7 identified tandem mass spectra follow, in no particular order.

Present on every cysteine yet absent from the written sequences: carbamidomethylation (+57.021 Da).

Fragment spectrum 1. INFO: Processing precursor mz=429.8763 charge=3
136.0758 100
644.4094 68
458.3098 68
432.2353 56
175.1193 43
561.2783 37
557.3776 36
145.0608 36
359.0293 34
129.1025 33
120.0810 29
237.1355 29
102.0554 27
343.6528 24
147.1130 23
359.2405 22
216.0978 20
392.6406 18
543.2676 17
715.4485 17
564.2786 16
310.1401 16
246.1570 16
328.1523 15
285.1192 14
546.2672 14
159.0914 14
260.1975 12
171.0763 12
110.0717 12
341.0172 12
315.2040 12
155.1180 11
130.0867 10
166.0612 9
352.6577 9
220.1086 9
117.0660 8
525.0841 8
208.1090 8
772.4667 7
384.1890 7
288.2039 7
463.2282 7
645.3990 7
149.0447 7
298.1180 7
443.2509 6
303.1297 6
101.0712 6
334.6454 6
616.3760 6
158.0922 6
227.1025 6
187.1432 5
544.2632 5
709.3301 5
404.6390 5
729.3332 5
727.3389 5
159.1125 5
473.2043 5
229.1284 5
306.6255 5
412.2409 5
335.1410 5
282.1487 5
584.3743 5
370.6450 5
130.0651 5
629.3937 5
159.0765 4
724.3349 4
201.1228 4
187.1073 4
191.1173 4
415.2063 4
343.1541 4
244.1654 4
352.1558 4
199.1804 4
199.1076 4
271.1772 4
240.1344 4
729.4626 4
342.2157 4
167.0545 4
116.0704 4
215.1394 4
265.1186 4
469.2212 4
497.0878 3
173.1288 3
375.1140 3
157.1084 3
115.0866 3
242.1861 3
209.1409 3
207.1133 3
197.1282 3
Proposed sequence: VHPETYEWAR
Match probability: 0.99
Elemental formula: C59H82N16O17
Explained intensity: 37%
Bonds covered: 7 of 9
Precursor neutral mass: 1286.607 Da
Peaks accounted for:
m/z 102.0554: immonium E
m/z 110.0717: immonium H
m/z 136.0758: immonium Y
m/z 157.1084: y1-H2O
m/z 158.0922: y1-NH3
m/z 159.0914: immonium W
m/z 175.1193: y1
m/z 208.1090: y3-NH3^2+
m/z 209.1409: a2
m/z 229.1284: y2-NH3
m/z 237.1355: b2
m/z 246.1570: y2
m/z 310.1401: internal PET-H2O
m/z 328.1523: internal PET
m/z 415.2063: y3-NH3
m/z 432.2353: y3
m/z 463.2282: b4
m/z 543.2676: y4-H2O
m/z 546.2672: b5-H2O
m/z 561.2783: y4
m/z 564.2786: b5
m/z 709.3301: b6-H2O
m/z 724.3349: y5
m/z 727.3389: b6

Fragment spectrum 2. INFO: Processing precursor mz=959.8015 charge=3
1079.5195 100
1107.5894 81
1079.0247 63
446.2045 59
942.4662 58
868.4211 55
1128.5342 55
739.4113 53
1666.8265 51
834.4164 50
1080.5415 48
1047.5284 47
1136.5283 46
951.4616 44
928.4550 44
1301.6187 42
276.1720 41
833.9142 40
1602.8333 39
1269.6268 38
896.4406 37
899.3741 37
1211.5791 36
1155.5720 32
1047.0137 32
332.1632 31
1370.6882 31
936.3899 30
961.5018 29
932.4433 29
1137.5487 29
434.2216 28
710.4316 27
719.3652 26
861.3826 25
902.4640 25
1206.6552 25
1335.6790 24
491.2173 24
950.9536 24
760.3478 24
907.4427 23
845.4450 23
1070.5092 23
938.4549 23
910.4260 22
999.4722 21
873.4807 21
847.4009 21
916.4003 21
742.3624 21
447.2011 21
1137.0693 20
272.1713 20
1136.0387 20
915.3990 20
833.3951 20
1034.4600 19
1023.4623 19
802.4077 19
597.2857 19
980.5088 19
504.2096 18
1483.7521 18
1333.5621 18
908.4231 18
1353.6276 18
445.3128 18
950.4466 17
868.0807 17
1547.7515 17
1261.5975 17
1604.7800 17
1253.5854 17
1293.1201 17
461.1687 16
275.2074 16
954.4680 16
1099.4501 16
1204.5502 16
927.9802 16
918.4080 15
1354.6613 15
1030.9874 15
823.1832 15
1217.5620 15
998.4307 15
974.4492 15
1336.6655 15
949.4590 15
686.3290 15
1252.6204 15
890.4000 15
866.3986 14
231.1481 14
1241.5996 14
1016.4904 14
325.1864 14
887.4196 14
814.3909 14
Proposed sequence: FKPAYNPYTEPSM[+15.9949]EVFSYHQGLKK
Match probability: 0.99
Elemental formula: C134H193N31O38S
Explained intensity: 36%
Bonds covered: 12 of 23
Precursor neutral mass: 2876.383 Da
Peaks accounted for:
m/z 275.2074: y2
m/z 276.1720: b2
m/z 445.3128: y4
m/z 446.2045: internal PAYN
m/z 461.1687: internal EPSM[+15.9949]
m/z 597.2857: b10-H2O^2+
m/z 710.4316: y6
m/z 833.9142: y14^2+
m/z 834.4164: y14^2+ M+1
m/z 868.0807: y22^3+
m/z 873.4807: y7
m/z 950.4466: b16-H2O^2+
m/z 950.9536: b16-H2O^2+ M+1
m/z 951.4616: b16-H2O^2+ M+2
m/z 1047.0137: y18-CH4SO^2+
m/z 1070.5092: y18-NH3^2+
m/z 1079.0247: y18^2+
m/z 1079.5195: y18^2+ M+1
m/z 1107.5894: y9
m/z 1136.0387: y19^2+
m/z 1206.6552: y10
m/z 1211.5791: b10
m/z 1217.5620: y20^2+
m/z 1293.1201: y22-NH3^2+
m/z 1301.6187: y22^2+
m/z 1335.6790: y11
m/z 1602.8333: y14-CH4SO
m/z 1666.8265: y14

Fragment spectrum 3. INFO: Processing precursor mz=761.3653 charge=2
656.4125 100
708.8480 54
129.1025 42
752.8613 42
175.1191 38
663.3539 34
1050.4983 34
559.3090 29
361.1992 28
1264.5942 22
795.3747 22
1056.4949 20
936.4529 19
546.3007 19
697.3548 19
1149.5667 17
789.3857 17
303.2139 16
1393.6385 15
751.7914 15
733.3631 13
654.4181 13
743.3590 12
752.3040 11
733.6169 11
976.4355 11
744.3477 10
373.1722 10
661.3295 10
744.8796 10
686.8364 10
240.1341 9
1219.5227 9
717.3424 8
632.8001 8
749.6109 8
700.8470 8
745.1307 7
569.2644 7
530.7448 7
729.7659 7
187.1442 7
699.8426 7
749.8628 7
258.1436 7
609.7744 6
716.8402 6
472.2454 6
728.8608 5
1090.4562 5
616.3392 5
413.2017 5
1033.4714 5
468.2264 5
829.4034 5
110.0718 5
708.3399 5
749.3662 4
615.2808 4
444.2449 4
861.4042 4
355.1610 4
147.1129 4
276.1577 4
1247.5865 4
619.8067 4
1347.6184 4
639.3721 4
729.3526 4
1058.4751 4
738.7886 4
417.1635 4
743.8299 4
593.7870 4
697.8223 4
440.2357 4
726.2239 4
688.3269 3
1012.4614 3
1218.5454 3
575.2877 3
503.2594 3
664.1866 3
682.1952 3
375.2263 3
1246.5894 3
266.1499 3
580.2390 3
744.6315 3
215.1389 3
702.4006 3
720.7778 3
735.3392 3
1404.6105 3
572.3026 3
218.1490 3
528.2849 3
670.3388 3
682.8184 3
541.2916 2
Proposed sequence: KEDVNFQDNEKR
Match probability: 0.99
Elemental formula: C63H100N20O24
Explained intensity: 33%
Bonds covered: 10 of 11
Precursor neutral mass: 1520.716 Da
Peaks accounted for:
m/z 175.1191: y1
m/z 240.1341: b2-H2O
m/z 258.1436: b2
m/z 303.2139: y2
m/z 355.1610: b3-H2O
m/z 373.1722: b3
m/z 444.2449: a4
m/z 472.2454: b4
m/z 528.2849: y4-H2O
m/z 546.3007: y4
m/z 575.2877: y9^2+
m/z 632.8001: y10^2+
m/z 661.3295: y5
m/z 752.8613: p-NH3^2+
m/z 789.3857: y6
m/z 861.4042: b7
m/z 936.4529: y7
m/z 976.4355: b8
m/z 1033.4714: y8-NH3
m/z 1050.4983: y8
m/z 1149.5667: y9
m/z 1219.5227: b10
m/z 1246.5894: y10-H2O
m/z 1247.5865: y10-H2O M+1
m/z 1264.5942: y10
m/z 1347.6184: b11
m/z 1393.6385: y11

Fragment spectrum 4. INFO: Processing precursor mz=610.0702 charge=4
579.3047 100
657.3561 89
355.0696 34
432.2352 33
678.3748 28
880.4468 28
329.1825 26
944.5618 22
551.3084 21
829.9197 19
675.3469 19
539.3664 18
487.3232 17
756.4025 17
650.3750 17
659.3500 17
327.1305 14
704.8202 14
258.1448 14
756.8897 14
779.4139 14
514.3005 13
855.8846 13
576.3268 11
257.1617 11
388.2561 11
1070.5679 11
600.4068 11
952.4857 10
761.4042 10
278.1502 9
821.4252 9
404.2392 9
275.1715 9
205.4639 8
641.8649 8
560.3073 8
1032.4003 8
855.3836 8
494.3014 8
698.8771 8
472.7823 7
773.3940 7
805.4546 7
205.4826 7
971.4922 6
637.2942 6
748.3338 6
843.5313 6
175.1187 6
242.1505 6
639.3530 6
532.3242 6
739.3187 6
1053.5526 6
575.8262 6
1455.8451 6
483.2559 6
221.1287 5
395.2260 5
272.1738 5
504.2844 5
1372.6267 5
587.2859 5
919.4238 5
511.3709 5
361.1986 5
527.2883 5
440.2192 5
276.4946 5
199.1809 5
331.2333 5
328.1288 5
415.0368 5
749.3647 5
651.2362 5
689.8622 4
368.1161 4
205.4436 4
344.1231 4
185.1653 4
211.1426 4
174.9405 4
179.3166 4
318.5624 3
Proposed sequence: RGFAFVTFDDHDSVDKIVIQK
Match probability: 0.99
Elemental formula: C111H169N29O33
Explained intensity: 43%
Bonds covered: 14 of 20
Precursor neutral mass: 2436.252 Da
Peaks accounted for:
m/z 257.1617: y2-H2O
m/z 258.1448: y2-NH3
m/z 275.1715: y2
m/z 361.1986: b3
m/z 388.2561: y3
m/z 404.2392: a4
m/z 432.2352: b4
m/z 487.3232: y4
m/z 551.3084: a5
m/z 579.3047: b5
m/z 600.4068: y5
m/z 650.3750: a6
m/z 678.3748: b6
m/z 689.8622: y12-H2O^2+
m/z 698.8771: y12^2+
m/z 704.8202: b12^2+
m/z 739.3187: b13-H2O^2+
m/z 748.3338: b13^2+
m/z 761.4042: b7-H2O
m/z 779.4139: b7
m/z 829.9197: y14^2+
m/z 843.5313: y7
m/z 855.3836: b15^2+
m/z 855.8846: b15^2+ M+1
m/z 880.4468: y15^2+
m/z 919.4238: b16^2+

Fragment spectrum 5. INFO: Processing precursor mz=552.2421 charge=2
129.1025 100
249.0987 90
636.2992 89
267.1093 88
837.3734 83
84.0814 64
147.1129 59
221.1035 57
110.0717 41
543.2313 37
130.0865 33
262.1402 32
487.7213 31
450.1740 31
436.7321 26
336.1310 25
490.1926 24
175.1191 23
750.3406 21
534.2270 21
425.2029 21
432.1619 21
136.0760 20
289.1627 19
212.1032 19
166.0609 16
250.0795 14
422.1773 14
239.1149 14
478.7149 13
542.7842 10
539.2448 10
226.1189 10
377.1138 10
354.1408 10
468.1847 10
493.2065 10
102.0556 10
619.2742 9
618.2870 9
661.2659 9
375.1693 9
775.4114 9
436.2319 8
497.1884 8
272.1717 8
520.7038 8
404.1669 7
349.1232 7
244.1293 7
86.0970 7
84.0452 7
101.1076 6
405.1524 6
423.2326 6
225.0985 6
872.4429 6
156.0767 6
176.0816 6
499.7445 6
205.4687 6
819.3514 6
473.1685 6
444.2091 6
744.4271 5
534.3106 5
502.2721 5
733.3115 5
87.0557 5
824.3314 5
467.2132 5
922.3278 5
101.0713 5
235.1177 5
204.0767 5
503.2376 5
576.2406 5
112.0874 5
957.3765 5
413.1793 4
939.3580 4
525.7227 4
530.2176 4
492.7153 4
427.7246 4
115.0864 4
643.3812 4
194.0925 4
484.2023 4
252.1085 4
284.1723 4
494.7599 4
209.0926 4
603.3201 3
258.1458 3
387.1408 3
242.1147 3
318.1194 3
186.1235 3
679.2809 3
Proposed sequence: EHSNPNYDK
Match probability: 0.99
Elemental formula: C46H66N14O18
Explained intensity: 68%
Bonds covered: 8 of 8
Precursor neutral mass: 1102.470 Da
Peaks accounted for:
m/z 84.0452: immonium E-H2O
m/z 84.0814: immonium K-NH3
m/z 87.0557: immonium N
m/z 101.1076: immonium K
m/z 102.0556: a1
m/z 110.0717: immonium H
m/z 129.1025: y1-H2O
m/z 130.0865: y1-NH3
m/z 136.0760: immonium Y
m/z 147.1129: y1
m/z 212.1032: internal NP
m/z 225.0985: internal HS
m/z 239.1149: a2
m/z 244.1293: y2-H2O
m/z 249.0987: b2-H2O
m/z 262.1402: y2
m/z 267.1093: b2
m/z 336.1310: b3-H2O
m/z 354.1408: b3
m/z 375.1693: internal PNY
m/z 413.1793: internal SNPN
m/z 425.2029: y3
m/z 450.1740: b4-H2O
m/z 468.1847: b4
m/z 478.7149: y8-H2O^2+
m/z 487.7213: y8^2+
m/z 490.1926: internal PNYD
m/z 539.2448: y4
m/z 543.2313: p-H2O^2+
m/z 618.2870: y5-H2O
m/z 619.2742: y5-NH3
m/z 636.2992: y5
m/z 661.2659: b6-H2O
m/z 679.2809: b6
m/z 733.3115: y6-NH3
m/z 750.3406: y6
m/z 824.3314: b7-H2O
m/z 837.3734: y7
m/z 939.3580: b8-H2O
m/z 957.3765: b8

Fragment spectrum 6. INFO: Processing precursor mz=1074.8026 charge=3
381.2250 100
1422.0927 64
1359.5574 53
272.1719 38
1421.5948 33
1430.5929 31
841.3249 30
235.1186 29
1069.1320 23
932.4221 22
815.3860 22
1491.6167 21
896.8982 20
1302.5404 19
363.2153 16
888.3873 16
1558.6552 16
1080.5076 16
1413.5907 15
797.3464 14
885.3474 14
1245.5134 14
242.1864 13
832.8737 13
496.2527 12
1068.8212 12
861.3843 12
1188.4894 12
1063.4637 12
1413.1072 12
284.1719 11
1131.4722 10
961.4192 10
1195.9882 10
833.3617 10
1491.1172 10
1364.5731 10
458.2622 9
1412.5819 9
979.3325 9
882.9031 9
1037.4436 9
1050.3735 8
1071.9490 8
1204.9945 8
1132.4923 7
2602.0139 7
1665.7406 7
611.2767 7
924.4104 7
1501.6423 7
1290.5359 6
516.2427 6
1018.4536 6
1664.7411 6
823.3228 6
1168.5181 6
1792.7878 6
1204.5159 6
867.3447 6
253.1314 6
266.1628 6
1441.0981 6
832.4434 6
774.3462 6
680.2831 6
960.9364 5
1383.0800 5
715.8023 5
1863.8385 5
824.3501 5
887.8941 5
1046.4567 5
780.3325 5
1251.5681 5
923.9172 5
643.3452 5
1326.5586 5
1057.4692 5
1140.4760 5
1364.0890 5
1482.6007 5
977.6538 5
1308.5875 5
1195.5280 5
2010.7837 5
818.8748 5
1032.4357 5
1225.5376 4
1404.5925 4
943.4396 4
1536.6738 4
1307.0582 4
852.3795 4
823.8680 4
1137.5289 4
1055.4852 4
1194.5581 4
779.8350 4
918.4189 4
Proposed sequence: LKTDNAGDQHGGGGGGGGGAGAAGGGGGGENYDDPHK
Match probability: 0.99
Elemental formula: C128H192N46O53
Explained intensity: 75%
Bonds covered: 26 of 36
Precursor neutral mass: 3221.386 Da
Peaks accounted for:
m/z 235.1186: internal PH
m/z 242.1864: b2
m/z 266.1628: y2-H2O
m/z 284.1719: y2
m/z 363.2153: y3-H2O
m/z 381.2250: y3
m/z 458.2622: b4
m/z 496.2527: y4
m/z 611.2767: y5
m/z 643.3452: b6
m/z 680.2831: y14^2+
m/z 715.8023: y15^2+
m/z 774.3462: y6
m/z 779.8350: y17^2+
m/z 780.3325: y17^2+ M+1
m/z 797.3464: b19^2+
m/z 815.3860: b8
m/z 823.8680: b20-H2O^2+
m/z 824.3501: b20-NH3^2+
m/z 832.8737: b20^2+
m/z 852.3795: b21-H2O^2+
m/z 861.3843: b21^2+
m/z 887.8941: b22-H2O^2+
m/z 888.3873: y7
m/z 896.8982: b22^2+
m/z 923.9172: b23-NH3^2+
m/z 932.4221: b23^2+
m/z 943.4396: b9
m/z 960.9364: b24^2+
m/z 1037.4436: b27-H2O^2+
m/z 1046.4567: b27^2+
m/z 1063.4637: b10-NH3
m/z 1069.1320: p-NH3^3+
m/z 1071.9490: y27^2+
m/z 1080.5076: b10
m/z 1131.4722: y10
m/z 1137.5289: b11
m/z 1140.4760: y28^2+
m/z 1188.4894: y11
m/z 1194.5581: b12
m/z 1195.9882: y29-NH3^2+
m/z 1204.5159: y29^2+
m/z 1245.5134: y12
m/z 1251.5681: b13
m/z 1290.5359: y31^2+
m/z 1302.5404: y13
m/z 1308.5875: b14
m/z 1359.5574: y14
m/z 1364.0890: b33^2+
m/z 1383.0800: y33^2+
m/z 1412.5819: y15-H2O
m/z 1413.5907: y15-NH3
m/z 1421.5948: b34^2+
m/z 1422.0927: b34^2+ M+1
m/z 1430.5929: y15
m/z 1482.6007: y35-NH3^2+
m/z 1491.1172: y35^2+
m/z 1491.6167: y35^2+ M+1
m/z 1501.6423: y16
m/z 1536.6738: b18
m/z 1558.6552: y17
m/z 1664.7411: b20
m/z 1665.7406: b20 M+1
m/z 1792.7878: b22
m/z 1863.8385: b23

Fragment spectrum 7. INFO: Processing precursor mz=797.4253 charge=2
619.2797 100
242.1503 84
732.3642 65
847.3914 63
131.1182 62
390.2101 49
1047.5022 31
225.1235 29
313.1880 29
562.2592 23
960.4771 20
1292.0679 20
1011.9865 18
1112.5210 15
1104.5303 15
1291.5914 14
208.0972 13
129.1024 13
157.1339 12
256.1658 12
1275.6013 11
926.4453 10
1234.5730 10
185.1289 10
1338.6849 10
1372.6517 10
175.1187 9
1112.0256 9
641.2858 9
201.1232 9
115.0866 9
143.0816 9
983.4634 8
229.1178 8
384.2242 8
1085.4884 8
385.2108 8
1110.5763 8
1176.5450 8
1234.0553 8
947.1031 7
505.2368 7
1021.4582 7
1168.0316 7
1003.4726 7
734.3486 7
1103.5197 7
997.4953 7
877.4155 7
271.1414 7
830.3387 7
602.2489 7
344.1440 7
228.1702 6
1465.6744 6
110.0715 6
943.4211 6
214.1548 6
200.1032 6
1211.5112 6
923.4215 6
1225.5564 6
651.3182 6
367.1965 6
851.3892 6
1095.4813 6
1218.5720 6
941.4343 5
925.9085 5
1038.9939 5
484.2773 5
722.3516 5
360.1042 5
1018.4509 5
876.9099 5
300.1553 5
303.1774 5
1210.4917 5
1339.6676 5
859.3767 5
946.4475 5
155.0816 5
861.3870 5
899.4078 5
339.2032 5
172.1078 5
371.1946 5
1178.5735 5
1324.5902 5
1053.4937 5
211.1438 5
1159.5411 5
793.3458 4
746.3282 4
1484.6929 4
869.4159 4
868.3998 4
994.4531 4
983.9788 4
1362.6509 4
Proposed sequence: LQELPEHWANTKK
Match probability: 0.90
Elemental formula: C72H112N20O21
Explained intensity: 21%
Bonds covered: 5 of 12
Precursor neutral mass: 1592.836 Da
Peaks accounted for:
m/z 110.0715: immonium H
m/z 129.1024: y1-H2O
m/z 214.1548: a2
m/z 225.1235: b2-NH3
m/z 242.1503: b2
m/z 371.1946: b3
m/z 484.2773: b4
m/z 651.3182: b11-H2O^2+
m/z 732.3642: y12-NH3^2+
m/z 1104.5303: b9
m/z 1110.5763: y9
m/z 1218.5720: b10

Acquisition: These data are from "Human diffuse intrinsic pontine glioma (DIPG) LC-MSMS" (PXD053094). In terms of species, the sample is from Homo sapiens. Sample conditions: material: anti-Flag immunoprecipitate from whole-cell lysate; extract: Flag affinity pull-down, SDS-PAGE gel bands. Protein digestion was performed with trypsin. Peptides were fragmented with HCD and the spectra were recorded on Q Exactive HF.